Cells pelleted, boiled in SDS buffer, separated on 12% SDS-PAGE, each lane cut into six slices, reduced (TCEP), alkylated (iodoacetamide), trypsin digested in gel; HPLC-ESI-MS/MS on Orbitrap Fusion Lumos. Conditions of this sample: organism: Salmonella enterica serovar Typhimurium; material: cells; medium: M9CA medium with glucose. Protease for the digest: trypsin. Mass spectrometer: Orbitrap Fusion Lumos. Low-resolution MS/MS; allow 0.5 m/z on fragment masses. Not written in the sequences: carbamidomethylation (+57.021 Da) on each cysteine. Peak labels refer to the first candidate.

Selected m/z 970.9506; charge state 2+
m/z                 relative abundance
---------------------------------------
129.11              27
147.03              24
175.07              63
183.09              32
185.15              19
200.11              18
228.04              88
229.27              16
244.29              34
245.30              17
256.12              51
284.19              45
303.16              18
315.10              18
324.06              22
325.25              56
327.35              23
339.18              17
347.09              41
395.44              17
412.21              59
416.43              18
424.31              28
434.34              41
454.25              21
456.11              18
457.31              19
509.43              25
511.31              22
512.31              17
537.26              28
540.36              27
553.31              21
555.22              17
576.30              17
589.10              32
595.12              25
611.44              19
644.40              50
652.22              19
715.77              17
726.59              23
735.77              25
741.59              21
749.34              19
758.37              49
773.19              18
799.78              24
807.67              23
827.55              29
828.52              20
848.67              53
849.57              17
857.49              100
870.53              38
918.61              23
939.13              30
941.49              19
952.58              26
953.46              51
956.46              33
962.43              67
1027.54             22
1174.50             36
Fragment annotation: 175.07 (y1 +R); 347.09 (y3 +GD); 589.10 (y5 +NK); 956.46 (y8 +ETH); 1027.54 (y9 +A); 1174.50 (y10 +F); 715.77 (y12++ +QQ); 857.49 (y14++ +PW); 228.04 (b2 +[Acetyl]-AN); 325.25 (b3 +P); 511.31 (b4 +W); 749.34 (b6-H2O); 200.11 (a2)
Candidate: [Acetyl]-ANPWQQFAETHNKGDR
Posterior probability: 85%
Other possibilities: something else, probability 15%
Modified residues: acetylation on the N-terminus
Elemental formula: C84H121N27O27
Calculated mass: 1939.8925 Da
Share of listed intensity explained: 28%
Bonds covered: 9 of 15
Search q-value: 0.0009
Residues the ladder does not order: A1-N2, E9-H11, N12-K13, G14-D15